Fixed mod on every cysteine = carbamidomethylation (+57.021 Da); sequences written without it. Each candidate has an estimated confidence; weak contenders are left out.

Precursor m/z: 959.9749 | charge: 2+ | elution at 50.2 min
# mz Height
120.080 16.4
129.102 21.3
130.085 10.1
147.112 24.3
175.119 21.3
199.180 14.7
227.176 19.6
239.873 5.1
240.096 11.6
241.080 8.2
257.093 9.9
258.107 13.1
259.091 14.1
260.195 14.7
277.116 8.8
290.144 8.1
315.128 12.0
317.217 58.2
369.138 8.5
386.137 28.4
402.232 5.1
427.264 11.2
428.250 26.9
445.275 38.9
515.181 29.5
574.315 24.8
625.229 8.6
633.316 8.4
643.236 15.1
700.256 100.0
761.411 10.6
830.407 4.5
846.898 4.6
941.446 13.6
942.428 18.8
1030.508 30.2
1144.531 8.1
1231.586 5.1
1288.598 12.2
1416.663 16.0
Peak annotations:
m/z 175.119: y1
m/z 290.144: y2
m/z 633.316: y5
m/z 761.411: y6
m/z 1030.508: y9
m/z 1231.586: y11
m/z 1288.598: y12
m/z 1416.663: y14
m/z 846.898: y16^2
m/z 227.176: b2
m/z 199.180: a2
m/z 240.096: int EGA-18
m/z 258.107: int EGA
m/z 315.128: int EGAG
m/z 120.080: imm. F
Putative IDs:
1. LLFEGAGSNPGDKTLEDR, 99%
Modified residues: none
Elemental formula: C82H131N23O30
Precursor mass error: -4.2 ppm
Matched intensity: 28%
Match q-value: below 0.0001
Source protein: V-type proton ATPase subunit d 1 (Atp6v0d1, P51863)
Protein's organism: Mus musculus
Stretches of unproven order: F3-E4, G5-A6, S8-N9, P10-D12, T14-E16

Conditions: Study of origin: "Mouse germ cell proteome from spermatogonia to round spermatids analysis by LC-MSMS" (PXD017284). The analysed material came from Mus musculus. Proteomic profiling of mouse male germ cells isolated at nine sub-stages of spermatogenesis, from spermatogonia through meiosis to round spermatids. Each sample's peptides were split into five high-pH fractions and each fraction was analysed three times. Recorded for this sample: material: male germ cells; fraction: fraction 1. Protease: trypsin. Acquisition details: instrument Q Exactive HF, fragmentation HCD.